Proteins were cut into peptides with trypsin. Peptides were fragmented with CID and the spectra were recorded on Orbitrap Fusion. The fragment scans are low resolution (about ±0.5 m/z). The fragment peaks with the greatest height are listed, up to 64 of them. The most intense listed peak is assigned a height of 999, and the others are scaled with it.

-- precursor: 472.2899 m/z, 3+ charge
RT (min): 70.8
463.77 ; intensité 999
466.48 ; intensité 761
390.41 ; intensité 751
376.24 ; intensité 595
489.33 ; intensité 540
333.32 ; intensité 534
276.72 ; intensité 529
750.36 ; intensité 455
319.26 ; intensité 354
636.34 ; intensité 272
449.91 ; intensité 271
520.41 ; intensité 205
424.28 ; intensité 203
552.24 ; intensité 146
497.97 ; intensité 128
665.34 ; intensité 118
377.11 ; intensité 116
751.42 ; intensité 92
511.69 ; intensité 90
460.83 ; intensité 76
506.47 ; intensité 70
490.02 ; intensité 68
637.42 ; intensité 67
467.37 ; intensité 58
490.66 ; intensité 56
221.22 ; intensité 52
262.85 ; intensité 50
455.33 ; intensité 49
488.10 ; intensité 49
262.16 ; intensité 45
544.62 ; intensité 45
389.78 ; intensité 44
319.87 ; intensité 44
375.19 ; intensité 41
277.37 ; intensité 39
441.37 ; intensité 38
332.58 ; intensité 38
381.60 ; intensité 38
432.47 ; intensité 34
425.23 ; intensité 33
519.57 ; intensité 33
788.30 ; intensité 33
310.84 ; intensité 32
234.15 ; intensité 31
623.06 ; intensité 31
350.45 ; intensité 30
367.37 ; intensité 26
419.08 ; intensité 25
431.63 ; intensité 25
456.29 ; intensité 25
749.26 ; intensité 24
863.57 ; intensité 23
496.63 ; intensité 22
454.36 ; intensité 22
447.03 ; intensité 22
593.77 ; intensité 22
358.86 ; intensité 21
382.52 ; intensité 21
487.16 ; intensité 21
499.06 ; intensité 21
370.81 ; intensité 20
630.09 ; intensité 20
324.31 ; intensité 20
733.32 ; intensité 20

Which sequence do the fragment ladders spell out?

Neutral precursor mass: 1413.848 Da, from m/z 472.2899 at charge 3+.

y-ion series, C-terminus onward, starting at 19.018 (water plus a proton):
y1 376.24: +357.22 = K(+229.16)
y2 489.33: +113.09 = L/I
y3 636.34: +147.01 = F
y4 750.36: +114.02 = N
y5 863.57: +113.21 = L/I
Intact peptide (MH+) less the final y ion: 551.29 = a stretch that the mass alone does not identify

b series (read from the N-terminus; start 1.007, a proton):
b2 424.28: +423.27 = a gap, perhaps G + H, or P + P, after taking off the terminal +229.16
b3 552.24: +127.96 = Q
b4 665.34: +113.10 = L/I

Result: <gap 423.27>QLNFLK(tmt), incomplete where a mass is shown. L stands for leucine or isoleucine, which have the same mass.

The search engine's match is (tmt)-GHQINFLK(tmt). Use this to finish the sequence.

Gap 423.27 -> (tmt)-GH (423.243)
The peptide's calculated mass is 1413.850 Da.

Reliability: 99%
Ion assignments: 463.77 (b6++) | 466.48 (parent-H2O+++) | 390.41 (b5++) | 376.24 (y1) | 489.33 (y2) | 333.32 (b4++) | 276.72 (b3++) | 750.36 (y4) | 636.34 (y3) | 520.41 (b7++) | 424.28 (b2) | 552.24 (b3) | 665.34 (b4) | 377.11 (y1 isotope) | 751.42 (y4 isotope) | 511.69 (b7-H2O++ or b7-NH3++) | 637.42 (y3 isotope) | 425.23 (b2 isotope) | 863.57 (y5)